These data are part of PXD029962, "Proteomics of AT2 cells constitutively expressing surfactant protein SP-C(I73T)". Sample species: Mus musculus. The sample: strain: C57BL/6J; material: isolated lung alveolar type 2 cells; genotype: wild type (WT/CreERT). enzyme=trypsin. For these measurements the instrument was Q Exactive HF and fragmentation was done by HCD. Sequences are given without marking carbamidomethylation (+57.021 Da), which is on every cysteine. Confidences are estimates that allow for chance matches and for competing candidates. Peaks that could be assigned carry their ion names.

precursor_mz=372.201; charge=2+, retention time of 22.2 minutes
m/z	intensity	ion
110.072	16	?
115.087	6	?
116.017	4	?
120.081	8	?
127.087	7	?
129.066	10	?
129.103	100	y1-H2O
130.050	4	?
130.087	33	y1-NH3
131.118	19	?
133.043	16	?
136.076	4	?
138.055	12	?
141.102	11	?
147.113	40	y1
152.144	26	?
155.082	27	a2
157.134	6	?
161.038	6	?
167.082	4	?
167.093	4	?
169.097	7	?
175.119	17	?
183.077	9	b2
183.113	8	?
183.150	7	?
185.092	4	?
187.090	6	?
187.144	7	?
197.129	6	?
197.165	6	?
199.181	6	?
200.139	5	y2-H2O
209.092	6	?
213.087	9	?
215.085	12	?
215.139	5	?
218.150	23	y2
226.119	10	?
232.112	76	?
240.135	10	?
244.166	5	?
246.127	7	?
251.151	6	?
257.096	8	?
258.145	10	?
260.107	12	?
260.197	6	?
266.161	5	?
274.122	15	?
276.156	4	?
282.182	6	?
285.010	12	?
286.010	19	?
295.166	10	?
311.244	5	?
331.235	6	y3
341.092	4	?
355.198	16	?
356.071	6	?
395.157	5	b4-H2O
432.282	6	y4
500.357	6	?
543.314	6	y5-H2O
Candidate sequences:
* [Gln->pyro-Glu]-QAETLAK | very high, 99%
Bond coverage: 5 of 6; From protein: SEC14-like 3 (S. cerevisiae) (Sec14l3, Q5SQ27); Protein's organism: Mus musculus; Observed mass: 742.387 Da; Residues the ladder does not order: Q1-A2